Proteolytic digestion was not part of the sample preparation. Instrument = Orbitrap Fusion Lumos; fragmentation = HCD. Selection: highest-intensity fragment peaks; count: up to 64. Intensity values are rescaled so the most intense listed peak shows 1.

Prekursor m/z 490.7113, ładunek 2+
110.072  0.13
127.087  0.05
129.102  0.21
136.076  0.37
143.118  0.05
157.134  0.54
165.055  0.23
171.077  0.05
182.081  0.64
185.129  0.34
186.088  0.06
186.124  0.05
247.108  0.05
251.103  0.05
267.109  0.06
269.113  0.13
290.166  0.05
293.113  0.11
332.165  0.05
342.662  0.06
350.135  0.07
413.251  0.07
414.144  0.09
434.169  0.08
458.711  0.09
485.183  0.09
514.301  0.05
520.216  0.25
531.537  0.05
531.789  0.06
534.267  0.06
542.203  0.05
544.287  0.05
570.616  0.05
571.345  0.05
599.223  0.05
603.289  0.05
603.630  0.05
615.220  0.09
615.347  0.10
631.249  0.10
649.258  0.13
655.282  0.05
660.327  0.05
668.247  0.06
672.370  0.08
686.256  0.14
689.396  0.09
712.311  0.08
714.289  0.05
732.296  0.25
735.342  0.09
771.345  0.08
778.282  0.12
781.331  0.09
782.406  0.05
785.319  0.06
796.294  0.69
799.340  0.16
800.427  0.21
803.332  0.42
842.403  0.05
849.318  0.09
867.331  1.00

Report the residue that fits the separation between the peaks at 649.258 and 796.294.
The distance between the peaks is 147.036, which fits the residue mass of methionine (M) with oxidation, 147.035.

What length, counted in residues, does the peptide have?
Residue count: 9.

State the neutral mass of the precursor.
It comes to 979.408 Da, via (m/z − 1.00728) × 2.

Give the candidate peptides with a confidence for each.
1. LAM(ox)EHGGSY [99%]

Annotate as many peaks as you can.
110.072: Imm-H, 136.076: Imm-Y, 157.134: a2+, 182.081: y1+, 185.129: b2+, 251.103: y2-H2O+, 267.109: int. EH, 269.113: y2+, 332.165: b3+, 414.144: int. M(ox)EH, 434.169: y8++, 458.711: parent-CH4SO++, 485.183: int. AM(ox)EH, 520.216: y5+, 534.267: b5-CH4SO+, 631.249: y6-H2O+, 649.258: y6+, 655.282: b6+, 712.311: b7+, 732.296: y7-CH4SO+, 735.342: b8-CH4SO+, 771.345: a8+, 778.282: y7-H2O+, 781.331: b8-H2O+, 796.294: y7+, 799.340: b8+, 803.332: y8-CH4SO+, 849.318: y8-H2O+, 867.331: y8+

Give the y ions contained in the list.
y1, y2, y5, y6, y7 and y8.

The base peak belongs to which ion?
Assignment for m/z 867.331: y8+, i.e. the last 8 residues (AMEHGGSY), charge 1+.

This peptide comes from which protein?
Plasmalemma vesicle-associated protein (PLVAP, Q9BX97), residues 3 to 11.